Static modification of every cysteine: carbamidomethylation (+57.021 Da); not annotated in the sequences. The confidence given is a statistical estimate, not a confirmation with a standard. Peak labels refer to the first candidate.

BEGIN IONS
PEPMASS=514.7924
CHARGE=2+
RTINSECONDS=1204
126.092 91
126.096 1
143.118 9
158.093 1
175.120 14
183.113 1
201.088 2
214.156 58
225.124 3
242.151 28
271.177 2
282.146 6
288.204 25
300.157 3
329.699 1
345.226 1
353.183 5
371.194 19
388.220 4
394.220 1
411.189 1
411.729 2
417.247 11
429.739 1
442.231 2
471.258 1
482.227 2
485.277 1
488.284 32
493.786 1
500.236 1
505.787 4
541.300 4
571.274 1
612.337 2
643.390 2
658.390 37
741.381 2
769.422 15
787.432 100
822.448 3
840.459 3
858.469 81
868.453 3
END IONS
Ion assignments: 175.12 y1 +R | 288.20 y2 +I | 417.25 y3 +E | 488.28 y4 +A | 658.39 y5 +K[Acetyl] | 329.70 y5(2+) | 787.43 y6 +E | 394.22 y6(2+) | 858.47 y7 +A | 429.74 y7(2+) | 242.15 b2 +K[Acetyl]A | 371.19 b3 +E | 541.30 b4 +K[Acetyl] | 612.34 b5 +A | 741.38 b6 +E | 158.09 y1-NH3 | 271.18 y2-NH3 | 471.26 y4-NH3 | 769.42 y6-H2O | 840.46 y7-H2O | 225.12 b2-NH3 | 353.18 b3-H2O | 143.12 a1 | 214.16 a2 | 505.79 p-H2O(2+) | 201.09 internal-AE | 282.15 internal-EK[Acetyl]-H2O | 300.16 internal-EK[Acetyl] | 442.23 internal-AEK[Acetyl]A | 500.24 internal-EK[Acetyl]AE | 126.09 imm(K(ac)-NH3)
Putative peptide: K[Acetyl]AEK[Acetyl]AEIR
How sure: 0.90
Mods: acetylation on K1 and acetylation on K4 | Elemental formula: C44H77N13O15 | Precursor error: +3.9 ppm | Bond coverage: 7 of 7 | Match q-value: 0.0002 | From protein: Small ribosomal subunit protein eS6A (RPS6A, P0CX37) | Protein positions: 220-227 | Organism: Saccharomyces cerevisiae | Order not shown by the fragments: none

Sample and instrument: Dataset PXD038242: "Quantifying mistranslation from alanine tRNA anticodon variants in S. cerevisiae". The sample comes from Saccharomyces cerevisiae. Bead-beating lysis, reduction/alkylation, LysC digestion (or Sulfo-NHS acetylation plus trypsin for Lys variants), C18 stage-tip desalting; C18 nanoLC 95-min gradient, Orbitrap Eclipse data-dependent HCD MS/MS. Sample conditions: material: cells; medium: medium lacking leucine and uracil. The digest was prepared with trypsin. Recorded with HCD fragmentation (instrument: Orbitrap Eclipse).